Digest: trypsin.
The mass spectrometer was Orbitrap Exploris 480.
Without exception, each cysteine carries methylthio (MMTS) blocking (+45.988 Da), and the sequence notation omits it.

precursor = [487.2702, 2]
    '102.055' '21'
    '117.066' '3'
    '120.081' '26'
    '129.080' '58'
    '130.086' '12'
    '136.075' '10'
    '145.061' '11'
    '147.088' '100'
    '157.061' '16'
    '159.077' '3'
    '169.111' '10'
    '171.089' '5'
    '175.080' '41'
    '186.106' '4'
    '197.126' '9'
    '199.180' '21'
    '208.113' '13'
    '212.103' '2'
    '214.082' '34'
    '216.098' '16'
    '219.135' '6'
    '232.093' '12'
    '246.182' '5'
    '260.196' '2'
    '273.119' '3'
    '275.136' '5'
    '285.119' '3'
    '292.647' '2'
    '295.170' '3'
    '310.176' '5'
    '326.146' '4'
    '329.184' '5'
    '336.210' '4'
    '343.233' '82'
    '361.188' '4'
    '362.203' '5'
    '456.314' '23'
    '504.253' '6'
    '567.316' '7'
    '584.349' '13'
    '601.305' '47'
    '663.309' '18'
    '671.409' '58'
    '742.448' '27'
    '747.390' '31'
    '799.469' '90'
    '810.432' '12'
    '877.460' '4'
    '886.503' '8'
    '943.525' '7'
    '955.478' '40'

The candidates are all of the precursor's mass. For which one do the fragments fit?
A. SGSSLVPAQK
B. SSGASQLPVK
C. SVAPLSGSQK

The answer is B.

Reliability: almost certain, 99%
Annotated peaks:
246.182,y2
343.233,y3
456.314,y4
671.409,y6
336.210,y6++
742.448,y7
799.469,y8
886.503,y9
232.093,b3
130.086,y1-NH3
157.061,b2-H2O
214.082,b3-H2O
285.119,b4-H2O
216.098,int. SGA
329.184,int. SQL